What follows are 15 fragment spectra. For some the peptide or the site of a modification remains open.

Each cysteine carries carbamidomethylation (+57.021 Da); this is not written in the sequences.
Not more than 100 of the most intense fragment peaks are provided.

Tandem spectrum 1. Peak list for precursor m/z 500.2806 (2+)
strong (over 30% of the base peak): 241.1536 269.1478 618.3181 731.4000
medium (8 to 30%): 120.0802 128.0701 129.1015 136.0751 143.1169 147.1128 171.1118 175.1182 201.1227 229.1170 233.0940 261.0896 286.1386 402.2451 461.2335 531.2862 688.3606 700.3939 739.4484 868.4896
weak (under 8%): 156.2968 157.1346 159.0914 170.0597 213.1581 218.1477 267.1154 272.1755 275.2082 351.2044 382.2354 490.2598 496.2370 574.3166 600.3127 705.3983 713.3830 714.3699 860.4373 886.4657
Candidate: not identified

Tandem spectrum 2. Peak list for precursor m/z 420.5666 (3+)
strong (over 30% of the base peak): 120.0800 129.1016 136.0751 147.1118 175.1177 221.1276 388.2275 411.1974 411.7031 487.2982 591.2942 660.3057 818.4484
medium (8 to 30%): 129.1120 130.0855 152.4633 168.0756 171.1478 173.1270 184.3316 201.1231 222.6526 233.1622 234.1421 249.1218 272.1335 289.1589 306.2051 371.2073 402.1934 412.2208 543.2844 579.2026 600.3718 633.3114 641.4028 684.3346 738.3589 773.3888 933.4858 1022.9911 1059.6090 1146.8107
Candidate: APHPGEALVVNR (prob. 90%)
Peak annotations: {"y1": 175.1177, "y2": 289.1589, "y3": 388.2275, "y4": 487.2982, "y5": 600.3718, "b7": 660.3057, "b8": 773.3888, "b11²⁺": 543.2844, "y2-NH3": 272.1335, "immonium R": 129.1120}

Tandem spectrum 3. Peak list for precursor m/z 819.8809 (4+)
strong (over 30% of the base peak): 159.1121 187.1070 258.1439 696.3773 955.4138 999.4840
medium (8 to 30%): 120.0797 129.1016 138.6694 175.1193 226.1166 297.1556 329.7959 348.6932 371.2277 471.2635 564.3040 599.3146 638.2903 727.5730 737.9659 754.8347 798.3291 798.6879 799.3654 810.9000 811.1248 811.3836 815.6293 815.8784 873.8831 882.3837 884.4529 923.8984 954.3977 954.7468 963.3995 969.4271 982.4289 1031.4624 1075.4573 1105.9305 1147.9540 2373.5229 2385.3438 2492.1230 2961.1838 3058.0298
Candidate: no confident match

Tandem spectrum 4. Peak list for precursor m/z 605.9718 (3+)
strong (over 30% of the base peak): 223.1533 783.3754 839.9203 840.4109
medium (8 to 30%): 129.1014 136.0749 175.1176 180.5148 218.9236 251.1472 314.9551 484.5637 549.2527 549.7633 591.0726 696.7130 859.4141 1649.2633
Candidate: unassigned

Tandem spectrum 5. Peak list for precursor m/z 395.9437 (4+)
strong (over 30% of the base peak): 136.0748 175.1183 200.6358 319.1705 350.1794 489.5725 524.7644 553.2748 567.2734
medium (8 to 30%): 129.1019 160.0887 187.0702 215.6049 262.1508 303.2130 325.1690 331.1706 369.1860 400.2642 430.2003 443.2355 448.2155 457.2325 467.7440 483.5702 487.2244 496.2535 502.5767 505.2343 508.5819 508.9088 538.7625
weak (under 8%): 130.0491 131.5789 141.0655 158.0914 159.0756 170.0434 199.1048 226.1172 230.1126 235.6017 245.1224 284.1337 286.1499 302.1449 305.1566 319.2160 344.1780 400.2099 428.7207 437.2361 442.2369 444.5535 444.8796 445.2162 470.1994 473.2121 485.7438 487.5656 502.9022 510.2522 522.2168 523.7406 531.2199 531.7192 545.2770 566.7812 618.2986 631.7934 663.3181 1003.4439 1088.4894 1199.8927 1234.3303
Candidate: not identified

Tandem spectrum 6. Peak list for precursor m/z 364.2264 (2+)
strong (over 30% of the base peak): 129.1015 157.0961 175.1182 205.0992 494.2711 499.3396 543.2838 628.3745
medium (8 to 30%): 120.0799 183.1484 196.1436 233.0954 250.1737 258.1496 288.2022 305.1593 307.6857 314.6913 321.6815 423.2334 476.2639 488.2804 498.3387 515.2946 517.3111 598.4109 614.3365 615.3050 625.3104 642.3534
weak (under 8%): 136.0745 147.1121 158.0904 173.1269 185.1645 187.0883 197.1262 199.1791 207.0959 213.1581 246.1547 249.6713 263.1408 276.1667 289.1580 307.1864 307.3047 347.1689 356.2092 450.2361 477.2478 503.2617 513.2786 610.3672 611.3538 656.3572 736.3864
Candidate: no reliable match

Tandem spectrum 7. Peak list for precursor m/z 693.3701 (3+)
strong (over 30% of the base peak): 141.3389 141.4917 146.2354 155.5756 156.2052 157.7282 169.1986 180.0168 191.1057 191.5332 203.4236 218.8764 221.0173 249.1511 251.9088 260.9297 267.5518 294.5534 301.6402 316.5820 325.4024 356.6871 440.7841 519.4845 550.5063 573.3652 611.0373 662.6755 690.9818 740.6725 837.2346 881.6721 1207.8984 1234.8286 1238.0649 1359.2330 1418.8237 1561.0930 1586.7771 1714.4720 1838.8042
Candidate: none found

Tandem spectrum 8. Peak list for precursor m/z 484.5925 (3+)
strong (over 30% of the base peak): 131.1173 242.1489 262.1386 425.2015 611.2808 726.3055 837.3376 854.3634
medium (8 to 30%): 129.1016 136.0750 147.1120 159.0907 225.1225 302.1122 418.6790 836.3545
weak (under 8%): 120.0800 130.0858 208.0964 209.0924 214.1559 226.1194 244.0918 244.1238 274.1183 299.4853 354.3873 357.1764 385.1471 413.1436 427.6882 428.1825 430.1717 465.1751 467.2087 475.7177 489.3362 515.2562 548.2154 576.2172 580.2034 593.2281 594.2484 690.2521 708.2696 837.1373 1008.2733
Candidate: no confident match

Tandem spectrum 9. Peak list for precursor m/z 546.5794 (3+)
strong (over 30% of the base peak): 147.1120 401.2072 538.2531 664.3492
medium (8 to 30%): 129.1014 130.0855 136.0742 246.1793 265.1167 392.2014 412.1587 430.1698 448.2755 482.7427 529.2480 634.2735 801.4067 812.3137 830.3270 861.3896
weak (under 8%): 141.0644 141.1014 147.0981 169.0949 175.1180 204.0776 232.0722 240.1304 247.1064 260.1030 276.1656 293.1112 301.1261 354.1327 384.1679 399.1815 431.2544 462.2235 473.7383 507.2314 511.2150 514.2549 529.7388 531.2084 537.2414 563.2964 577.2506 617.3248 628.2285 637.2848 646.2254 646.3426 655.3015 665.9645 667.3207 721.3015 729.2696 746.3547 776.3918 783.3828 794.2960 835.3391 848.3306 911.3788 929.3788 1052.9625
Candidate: no reliable match

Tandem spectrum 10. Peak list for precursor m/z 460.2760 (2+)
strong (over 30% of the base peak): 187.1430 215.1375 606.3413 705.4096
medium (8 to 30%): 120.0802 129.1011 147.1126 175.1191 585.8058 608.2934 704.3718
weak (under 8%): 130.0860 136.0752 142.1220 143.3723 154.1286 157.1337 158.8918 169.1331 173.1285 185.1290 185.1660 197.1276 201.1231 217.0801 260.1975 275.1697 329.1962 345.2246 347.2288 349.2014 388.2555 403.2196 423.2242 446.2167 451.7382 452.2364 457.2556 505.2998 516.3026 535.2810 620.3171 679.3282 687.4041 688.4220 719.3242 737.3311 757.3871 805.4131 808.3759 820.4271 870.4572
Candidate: TLVTSASLK (prob. 95%)
Peak annotations: {"y1": 147.1126, "y2": 260.1975, "y3": 347.2288, "y5": 505.2998, "y6": 606.3413, "y7": 705.4096, "b2": 215.1375, "y1-H2O": 129.1011, "y1-NH3": 130.0860, "y4-NH3²⁺": 201.1231, "y7-H2O": 687.4041, "b2-H2O": 197.1276, "a2": 187.1430}

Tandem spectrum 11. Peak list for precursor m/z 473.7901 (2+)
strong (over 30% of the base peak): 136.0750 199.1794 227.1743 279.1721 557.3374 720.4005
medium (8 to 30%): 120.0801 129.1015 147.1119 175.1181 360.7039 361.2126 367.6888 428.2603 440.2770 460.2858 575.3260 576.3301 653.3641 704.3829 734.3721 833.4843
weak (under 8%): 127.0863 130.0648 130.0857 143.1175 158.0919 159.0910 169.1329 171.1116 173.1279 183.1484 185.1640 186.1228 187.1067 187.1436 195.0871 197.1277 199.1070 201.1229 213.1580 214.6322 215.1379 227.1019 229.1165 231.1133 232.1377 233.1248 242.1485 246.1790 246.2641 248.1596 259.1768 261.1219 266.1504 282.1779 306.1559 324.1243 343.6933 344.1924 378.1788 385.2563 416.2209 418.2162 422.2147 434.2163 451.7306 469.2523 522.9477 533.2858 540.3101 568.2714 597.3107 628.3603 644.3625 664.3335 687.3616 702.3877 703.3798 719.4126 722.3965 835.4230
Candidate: LLYPVSVR (prob. 98%)
Peak annotations: {"y1": 175.1181, "y4": 460.2858, "y5": 557.3374, "y5²⁺": 279.1721, "y6": 720.4005, "y6²⁺": 360.7039, "y7": 833.4843, "b2": 227.1743, "y1-NH3": 158.0919, "y3-NH3": 344.1924, "y5-NH3": 540.3101, "y6-H2O": 702.3877, "y6-NH3": 703.3798, "a2": 199.1794, "int. PV-CO": 169.1329, "int. VS": 187.1067, "int. PV": 197.1277, "int. YP": 261.1219, "immonium Y": 136.0750}

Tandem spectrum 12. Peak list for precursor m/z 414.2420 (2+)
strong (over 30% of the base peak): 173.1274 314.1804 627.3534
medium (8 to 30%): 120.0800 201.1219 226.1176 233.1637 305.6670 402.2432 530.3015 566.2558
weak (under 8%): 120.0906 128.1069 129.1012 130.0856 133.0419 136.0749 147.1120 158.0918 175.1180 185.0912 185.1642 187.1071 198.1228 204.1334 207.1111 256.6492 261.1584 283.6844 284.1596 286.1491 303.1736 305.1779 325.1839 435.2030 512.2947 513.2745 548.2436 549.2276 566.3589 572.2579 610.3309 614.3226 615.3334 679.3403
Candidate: SLPQVQR (prob. 90%)
Peak annotations: {"y1": 175.1180, "y2": 303.1736, "y3": 402.2432, "y4": 530.3015, "y5": 627.3534, "y5²⁺": 314.1804, "b2": 201.1219, "y1-NH3": 158.0918, "y2-NH3": 286.1491, "y4-H2O": 512.2947, "y4-NH3": 513.2745, "y5-NH3": 610.3309, "y5-NH3²⁺": 305.6670, "a2": 173.1274, "int. PQ-CO": 198.1228, "int. PQ": 226.1176, "int. PQV": 325.1839}

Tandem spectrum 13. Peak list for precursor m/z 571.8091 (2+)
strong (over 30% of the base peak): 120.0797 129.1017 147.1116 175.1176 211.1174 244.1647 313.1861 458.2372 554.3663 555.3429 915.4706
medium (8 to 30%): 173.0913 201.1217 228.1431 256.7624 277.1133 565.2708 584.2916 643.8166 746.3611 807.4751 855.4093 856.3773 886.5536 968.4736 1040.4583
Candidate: not identified

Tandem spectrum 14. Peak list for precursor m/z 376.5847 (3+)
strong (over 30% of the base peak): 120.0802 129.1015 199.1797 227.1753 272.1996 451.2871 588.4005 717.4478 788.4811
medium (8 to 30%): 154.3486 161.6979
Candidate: ILLAESLLKK (prob. 90%)
Peak annotations: {"y5": 588.4005, "y6": 717.4478, "y7": 788.4811, "y8²⁺": 451.2871, "b2": 227.1753, "y1-H2O": 129.1015, "a2": 199.1797}

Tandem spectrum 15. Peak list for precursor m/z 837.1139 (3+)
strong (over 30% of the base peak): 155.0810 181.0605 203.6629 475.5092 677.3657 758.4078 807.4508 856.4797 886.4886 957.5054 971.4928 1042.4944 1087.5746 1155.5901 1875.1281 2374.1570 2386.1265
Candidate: unidentified

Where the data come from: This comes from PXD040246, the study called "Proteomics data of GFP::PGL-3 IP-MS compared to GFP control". The sample under study is from Caenorhabditis elegans. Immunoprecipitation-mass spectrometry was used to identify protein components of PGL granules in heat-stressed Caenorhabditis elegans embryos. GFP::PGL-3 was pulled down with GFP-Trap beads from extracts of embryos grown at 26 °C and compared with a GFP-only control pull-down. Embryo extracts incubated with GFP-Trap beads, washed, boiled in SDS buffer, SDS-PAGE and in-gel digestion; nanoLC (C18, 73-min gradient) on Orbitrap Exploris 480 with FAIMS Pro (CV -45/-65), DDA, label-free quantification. Experimental condition: material: embryos; treatment: heat stress (26 °C); extract: GFP-Trap immunoprecipitation. Digestion enzyme: trypsin. MS/MS on Orbitrap Exploris 480, fragmentation by HCD.